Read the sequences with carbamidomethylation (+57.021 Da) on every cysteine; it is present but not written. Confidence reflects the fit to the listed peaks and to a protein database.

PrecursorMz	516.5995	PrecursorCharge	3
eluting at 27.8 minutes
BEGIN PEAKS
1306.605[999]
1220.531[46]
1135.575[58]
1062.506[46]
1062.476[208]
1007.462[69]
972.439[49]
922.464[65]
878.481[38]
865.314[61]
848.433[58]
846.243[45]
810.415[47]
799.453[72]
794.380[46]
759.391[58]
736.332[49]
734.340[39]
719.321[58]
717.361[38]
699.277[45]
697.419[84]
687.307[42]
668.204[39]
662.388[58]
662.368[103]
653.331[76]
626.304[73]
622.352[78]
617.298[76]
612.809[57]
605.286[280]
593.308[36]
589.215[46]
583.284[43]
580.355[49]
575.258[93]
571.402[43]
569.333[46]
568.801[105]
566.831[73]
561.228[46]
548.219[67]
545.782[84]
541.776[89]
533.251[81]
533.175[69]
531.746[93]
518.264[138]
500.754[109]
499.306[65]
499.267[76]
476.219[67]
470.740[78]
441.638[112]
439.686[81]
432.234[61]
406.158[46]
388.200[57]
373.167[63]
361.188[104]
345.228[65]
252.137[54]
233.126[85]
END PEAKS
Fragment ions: y(6) = 759.391, y(9) +GMD = 1062.476, y(9)^2+ = 531.746, y(10)^2+ +F = 605.286, y(11) +P = 1306.605, internal PFGMD = 548.219
Peptide call: LKPFGMDHGINYR
Reliability: 90%
Monoisotopic mass: 1546.7715 Da | Protein: Quinone oxidoreductase (CCNA_01640, A0A0H3C737) | Protein's organism: Caulobacter vibrioides | Neutral mass: 1546.777 Da | Stretches of unproven order: L1-K2, G5-D7, H8-R13

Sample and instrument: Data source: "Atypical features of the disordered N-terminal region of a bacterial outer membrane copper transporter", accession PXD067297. Sample organism: Caulobacter vibrioides NA1000. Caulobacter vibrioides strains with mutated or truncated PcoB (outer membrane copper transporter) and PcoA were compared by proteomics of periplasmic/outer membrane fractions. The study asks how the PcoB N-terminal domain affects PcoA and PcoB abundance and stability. Recorded for this sample: strain: NA1000; medium: PYE. Peptides were generated by digestion with trypsin. Instrument: timsTOF Pro.